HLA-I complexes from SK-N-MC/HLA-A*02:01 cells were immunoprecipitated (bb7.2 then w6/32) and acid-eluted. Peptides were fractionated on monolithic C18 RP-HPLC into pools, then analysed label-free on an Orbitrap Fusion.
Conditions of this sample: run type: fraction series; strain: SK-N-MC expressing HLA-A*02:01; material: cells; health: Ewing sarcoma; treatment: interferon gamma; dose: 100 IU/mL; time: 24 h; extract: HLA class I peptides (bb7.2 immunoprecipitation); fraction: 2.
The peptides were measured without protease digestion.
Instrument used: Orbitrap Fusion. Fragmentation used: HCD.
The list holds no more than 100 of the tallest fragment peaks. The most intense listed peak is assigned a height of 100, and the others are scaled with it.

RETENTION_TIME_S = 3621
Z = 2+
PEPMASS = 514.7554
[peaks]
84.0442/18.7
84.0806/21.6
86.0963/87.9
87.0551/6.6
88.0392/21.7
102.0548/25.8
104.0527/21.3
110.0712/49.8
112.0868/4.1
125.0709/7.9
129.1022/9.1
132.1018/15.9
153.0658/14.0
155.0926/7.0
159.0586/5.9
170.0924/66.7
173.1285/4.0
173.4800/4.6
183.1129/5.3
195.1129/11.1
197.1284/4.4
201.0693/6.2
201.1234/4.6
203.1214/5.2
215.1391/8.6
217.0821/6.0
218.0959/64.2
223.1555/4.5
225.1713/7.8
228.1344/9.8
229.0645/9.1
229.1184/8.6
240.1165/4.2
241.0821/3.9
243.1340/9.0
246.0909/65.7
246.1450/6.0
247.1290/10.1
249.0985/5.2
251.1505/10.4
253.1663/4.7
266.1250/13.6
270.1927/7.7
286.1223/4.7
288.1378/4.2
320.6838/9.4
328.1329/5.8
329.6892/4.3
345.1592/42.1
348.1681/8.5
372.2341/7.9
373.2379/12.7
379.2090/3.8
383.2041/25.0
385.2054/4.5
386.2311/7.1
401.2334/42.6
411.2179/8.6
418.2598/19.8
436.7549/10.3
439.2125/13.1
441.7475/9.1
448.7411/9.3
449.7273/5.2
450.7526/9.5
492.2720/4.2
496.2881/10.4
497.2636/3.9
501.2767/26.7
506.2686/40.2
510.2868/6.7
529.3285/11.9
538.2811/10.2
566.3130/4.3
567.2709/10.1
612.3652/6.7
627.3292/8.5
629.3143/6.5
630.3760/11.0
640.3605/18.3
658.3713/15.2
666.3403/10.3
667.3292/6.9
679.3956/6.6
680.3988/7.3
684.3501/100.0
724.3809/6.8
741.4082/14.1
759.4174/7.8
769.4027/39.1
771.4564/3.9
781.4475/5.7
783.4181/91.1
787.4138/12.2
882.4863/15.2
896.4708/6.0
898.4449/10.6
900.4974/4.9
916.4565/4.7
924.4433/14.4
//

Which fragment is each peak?
y2 +QV at 246.15, y3 +H at 383.20, y4 +L at 496.29, y5 +M at 627.33, y6 +G at 684.35, y7 +V at 783.42, b2 +NM at 246.09, b3 +V at 345.16, y2-H2O at 228.13, y2-NH3 at 229.12, y6-NH3 at 667.33, b2-NH3 at 229.06, b3-NH3 at 328.13, a1 at 87.06, a2 at 218.10, int. LH-CO at 223.16, int. LH at 251.15, int. HQ at 266.13, int. MVG at 288.14, int. LHQ at 379.21, int. GMLH at 439.21, immonium Q-NH3 at 84.04, immonium L/I at 86.10, immonium M at 104.05, immonium H at 110.07

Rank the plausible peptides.
NMVGMLHQV
Probability correct: 0.99

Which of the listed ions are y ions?
y2, y3, y4, y5, y6 and y7.

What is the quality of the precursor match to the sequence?
From the calculated m/z, 514.7544, an error of +1.9 ppm follows.

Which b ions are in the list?
b2 and b3.